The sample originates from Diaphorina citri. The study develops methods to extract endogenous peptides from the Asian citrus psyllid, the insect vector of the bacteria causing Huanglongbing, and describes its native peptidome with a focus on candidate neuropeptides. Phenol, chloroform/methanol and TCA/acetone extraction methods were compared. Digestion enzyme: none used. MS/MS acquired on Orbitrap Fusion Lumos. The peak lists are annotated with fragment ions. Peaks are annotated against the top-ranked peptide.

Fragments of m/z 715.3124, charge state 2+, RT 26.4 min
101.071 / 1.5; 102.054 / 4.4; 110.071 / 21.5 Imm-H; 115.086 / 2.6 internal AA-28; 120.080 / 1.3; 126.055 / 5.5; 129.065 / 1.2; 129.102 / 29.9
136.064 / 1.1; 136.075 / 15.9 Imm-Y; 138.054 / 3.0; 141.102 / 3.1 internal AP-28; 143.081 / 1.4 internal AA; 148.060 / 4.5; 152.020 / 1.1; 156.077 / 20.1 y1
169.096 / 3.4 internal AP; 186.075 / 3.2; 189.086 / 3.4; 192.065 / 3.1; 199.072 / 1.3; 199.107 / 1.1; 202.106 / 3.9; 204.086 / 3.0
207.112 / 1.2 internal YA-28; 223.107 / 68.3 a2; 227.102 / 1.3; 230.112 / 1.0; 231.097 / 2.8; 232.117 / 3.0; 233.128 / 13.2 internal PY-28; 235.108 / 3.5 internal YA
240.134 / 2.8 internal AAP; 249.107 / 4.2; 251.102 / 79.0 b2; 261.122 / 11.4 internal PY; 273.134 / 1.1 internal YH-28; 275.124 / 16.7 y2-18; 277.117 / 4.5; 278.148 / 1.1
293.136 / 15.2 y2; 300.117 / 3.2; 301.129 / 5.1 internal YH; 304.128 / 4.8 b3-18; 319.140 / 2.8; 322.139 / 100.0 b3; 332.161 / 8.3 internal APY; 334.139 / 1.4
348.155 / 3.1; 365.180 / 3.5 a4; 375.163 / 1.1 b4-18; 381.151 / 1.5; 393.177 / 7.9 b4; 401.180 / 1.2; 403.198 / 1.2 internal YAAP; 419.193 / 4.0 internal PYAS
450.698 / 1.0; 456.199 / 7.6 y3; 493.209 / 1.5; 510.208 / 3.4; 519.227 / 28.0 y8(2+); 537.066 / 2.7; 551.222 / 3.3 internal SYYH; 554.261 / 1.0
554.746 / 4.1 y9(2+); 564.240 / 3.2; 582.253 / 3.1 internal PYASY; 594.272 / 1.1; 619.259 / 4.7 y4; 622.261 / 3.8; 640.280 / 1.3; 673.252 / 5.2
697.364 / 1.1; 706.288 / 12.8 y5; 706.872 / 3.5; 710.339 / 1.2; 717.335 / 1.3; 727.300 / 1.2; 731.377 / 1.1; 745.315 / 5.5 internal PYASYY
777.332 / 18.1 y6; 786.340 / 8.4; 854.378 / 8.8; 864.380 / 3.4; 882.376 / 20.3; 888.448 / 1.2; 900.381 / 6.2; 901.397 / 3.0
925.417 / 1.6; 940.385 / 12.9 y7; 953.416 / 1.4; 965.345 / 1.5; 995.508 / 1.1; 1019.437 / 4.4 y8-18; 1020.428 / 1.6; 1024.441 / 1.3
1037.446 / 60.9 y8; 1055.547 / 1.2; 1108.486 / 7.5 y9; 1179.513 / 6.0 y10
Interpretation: SYAAPYASYYHH (firm)
Modified residues: none
Calculated monoisotopic mass: 1428.6099 Da
Precursor mass error: +0.3 ppm
Matched intensity: 75%
Cleavages seen: 10 of 11
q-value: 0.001
Precursor neutral mass: 1428.610 Da
Order not shown by the fragments: S1-Y2